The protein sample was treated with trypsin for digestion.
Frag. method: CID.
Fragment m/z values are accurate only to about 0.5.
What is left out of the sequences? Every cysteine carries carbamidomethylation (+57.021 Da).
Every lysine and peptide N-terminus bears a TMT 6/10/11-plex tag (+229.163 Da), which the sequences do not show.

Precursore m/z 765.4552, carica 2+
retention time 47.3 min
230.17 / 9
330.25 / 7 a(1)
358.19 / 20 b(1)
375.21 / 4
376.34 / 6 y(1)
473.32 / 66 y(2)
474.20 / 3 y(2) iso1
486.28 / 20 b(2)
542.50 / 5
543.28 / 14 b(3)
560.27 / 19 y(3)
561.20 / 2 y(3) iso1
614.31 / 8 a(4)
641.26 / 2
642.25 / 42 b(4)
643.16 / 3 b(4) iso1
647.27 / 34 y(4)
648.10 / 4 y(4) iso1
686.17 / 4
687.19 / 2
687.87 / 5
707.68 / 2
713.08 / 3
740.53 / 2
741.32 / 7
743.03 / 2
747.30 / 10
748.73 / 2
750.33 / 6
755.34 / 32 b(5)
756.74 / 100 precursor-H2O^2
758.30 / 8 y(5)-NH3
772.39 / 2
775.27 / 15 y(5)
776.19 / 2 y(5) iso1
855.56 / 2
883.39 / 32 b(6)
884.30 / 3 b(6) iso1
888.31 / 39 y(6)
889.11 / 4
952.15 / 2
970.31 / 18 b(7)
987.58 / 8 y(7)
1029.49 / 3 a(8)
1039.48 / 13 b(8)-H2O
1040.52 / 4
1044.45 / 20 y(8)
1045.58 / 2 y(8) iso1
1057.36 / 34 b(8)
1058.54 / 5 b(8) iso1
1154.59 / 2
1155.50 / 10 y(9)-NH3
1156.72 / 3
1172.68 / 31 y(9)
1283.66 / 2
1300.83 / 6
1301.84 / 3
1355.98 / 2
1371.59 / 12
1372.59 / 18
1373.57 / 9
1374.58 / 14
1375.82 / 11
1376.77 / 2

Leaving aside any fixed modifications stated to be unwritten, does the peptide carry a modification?
None.

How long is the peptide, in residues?
Length: 10 residues.

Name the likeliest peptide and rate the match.
QQGVLQSSPK (99%)

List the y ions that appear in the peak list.
y1, y2, y3, y4, y5, y6, y7, y8 and y9.

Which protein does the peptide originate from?
Phospholipid phosphatase-related protein type 4 (Plppr4, Q7TME0), residues 587 to 596.

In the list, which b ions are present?
b1, b2, b3, b4, b5, b6, b7 and b8.

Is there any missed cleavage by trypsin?
None were missed.